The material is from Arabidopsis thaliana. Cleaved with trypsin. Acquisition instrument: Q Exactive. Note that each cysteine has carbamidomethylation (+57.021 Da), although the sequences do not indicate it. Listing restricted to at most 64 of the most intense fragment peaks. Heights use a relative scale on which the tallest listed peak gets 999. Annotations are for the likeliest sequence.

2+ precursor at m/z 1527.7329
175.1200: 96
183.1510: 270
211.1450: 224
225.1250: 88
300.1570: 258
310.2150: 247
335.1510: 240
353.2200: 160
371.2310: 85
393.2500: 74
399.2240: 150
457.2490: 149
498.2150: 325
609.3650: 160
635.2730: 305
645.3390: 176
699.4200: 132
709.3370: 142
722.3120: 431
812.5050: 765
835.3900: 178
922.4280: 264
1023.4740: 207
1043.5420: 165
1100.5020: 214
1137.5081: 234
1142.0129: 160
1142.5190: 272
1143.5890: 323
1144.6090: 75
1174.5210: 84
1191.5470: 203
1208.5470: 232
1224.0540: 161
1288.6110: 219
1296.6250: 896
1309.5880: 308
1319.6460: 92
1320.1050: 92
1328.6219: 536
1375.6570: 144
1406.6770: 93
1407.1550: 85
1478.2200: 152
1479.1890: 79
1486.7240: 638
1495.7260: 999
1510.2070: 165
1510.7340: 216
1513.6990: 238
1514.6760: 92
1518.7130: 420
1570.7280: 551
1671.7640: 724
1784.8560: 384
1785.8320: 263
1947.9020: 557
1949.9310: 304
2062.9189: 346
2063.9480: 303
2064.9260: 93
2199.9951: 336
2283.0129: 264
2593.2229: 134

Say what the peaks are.
- 175.1200: y(1)
- 183.1510: int(PI-CO)
- 211.1450: int(PI)
- 225.1250: b(2)-H2O
- 300.1570: b(3)
- 310.2150: int(VPI)
- 335.1510: y(2)
- 371.2310: a(4)
- 399.2240: b(4)
- 457.2490: int(PIVM(ox))
- 498.2150: y(3)
- 609.3650: b(6)
- 635.2730: y(4)
- 709.3370: int(PIVM(ox)HD)
- 722.3120: y(5)
- 835.3900: y(6)
- 922.4280: y(7)
- 1023.4740: y(8)
- 1100.5020: y(19)(2+)
- 1137.5081: y(9)
- 1208.5470: y(10)
- 1296.6250: y(23)-CH4SO(2+)
- 1309.5880: y(11)
- 1320.1050: y(23)-NH3(2+)
- 1328.6219: y(23)(2+)
- 1406.6770: y(25)(2+)
- 1495.7260: precursor-CH4SO(2+)
- 1513.6990: y(13)
- 1518.7130: precursor-H2O(2+)
- 1570.7280: y(14)
- 1671.7640: y(15)
- 1784.8560: y(16)
- 1947.9020: y(17)
- 2062.9189: y(18)
- 2199.9951: y(19)

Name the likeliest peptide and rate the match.
* ELGVPIVM(ox)HDYLTGGFTANTSLSHYCR, 99%

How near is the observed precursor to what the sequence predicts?
Referenced to the computed m/z of 1527.7260, the error is +4.5 ppm.

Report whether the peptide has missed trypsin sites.
No site was missed.

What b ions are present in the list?
b3, b4 and b6.

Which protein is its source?
Ribulose bisphosphate carboxylase large chain (rbcL, O03042), residues 259 to 285.